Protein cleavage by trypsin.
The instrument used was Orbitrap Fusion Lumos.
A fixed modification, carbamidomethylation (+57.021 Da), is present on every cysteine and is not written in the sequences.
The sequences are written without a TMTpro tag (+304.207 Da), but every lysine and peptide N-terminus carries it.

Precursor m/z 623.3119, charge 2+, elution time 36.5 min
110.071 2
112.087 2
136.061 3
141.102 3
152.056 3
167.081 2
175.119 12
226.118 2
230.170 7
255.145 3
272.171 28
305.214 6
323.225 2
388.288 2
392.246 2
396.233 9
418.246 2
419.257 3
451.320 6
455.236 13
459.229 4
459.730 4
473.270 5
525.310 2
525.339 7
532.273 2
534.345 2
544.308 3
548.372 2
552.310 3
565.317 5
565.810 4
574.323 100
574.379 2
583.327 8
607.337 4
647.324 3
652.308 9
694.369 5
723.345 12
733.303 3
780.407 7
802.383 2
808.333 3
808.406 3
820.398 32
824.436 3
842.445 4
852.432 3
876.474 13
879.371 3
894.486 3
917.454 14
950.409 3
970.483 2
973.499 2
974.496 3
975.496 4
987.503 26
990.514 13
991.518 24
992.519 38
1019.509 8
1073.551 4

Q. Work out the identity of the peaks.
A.
175.119 → y1
272.171 → y2
419.257 → b1
607.337 → b3
694.369 → b4
255.145 → y2-NH3
876.474 → b6-H3PO4
574.323 → parent-H3PO4++
112.087 → immonium R-NH3
305.214 → whole tag

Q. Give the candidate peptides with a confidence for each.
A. NTSSIS[+79.9663]PR (confident)